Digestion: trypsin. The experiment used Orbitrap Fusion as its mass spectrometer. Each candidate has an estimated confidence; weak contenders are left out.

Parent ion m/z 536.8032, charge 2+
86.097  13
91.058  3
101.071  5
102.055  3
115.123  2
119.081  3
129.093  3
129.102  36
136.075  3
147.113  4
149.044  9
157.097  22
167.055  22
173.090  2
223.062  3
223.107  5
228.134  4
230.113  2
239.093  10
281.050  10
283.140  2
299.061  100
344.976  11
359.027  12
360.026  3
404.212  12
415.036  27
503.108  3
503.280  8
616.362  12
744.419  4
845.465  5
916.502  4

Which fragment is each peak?
147.11 -> y1 +K, 404.21 -> y4 +GAE, 503.28 -> y5 +V, 616.36 -> y6 +L, 744.42 -> y7 +Q, 845.47 -> y8 +T, 916.50 -> y9 +A, 157.10 -> b2 +GV, 228.13 -> b3 +A, 129.10 -> a2, 86.10 -> L/I immonium, 101.07 -> Q immonium, 102.06 -> E immonium

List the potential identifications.
1) GVATQLVGAEK [99%]

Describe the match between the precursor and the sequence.
From the calculated m/z, 536.8035, an error of -0.5 ppm follows.

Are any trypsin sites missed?
None.

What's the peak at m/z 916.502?
The identity of the m/z 916.502 peak is y9: the last 9 residues (ATQLVGAEK), charge 1+.

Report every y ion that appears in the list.
y1, y4, y5, y6, y7, y8 and y9.